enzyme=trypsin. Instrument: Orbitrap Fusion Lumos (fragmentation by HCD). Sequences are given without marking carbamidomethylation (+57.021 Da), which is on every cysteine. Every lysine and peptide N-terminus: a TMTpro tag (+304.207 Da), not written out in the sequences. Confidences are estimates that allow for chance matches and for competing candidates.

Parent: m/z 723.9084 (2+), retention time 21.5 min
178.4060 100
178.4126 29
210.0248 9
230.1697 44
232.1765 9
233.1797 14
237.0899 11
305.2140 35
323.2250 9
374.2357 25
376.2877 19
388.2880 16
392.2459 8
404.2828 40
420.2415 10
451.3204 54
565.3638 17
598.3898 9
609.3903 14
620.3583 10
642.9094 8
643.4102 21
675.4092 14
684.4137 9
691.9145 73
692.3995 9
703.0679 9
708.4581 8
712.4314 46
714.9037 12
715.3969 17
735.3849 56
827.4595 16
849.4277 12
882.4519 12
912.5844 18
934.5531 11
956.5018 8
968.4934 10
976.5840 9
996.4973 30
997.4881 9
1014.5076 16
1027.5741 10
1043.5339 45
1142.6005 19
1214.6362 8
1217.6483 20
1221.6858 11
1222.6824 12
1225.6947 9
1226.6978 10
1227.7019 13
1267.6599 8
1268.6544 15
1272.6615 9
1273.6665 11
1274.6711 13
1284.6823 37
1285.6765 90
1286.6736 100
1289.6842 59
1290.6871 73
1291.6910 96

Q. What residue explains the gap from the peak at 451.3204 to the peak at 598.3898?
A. The gap equals 147.0694 and corresponds to phenylalanine (F), which has a residue mass of 147.0684.

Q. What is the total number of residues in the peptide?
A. It contains 7 residues.

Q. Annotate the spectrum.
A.
ion	m/z
y1	451.3204
y2	598.3898
y3	712.4314
y6	1027.5741
b1	420.2415
b4	735.3849
b5	849.4277
b6	996.4973
a1	392.2459
precursor-H2O 2+	714.9037
precursor-NH3 2+	715.3969
tag ion	305.2140

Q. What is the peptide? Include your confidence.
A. DSEVNFK
Posterior probability: 95%
Could also be: none

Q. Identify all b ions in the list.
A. b1, b4, b5 and b6.

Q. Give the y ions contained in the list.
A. y1, y2, y3 and y6.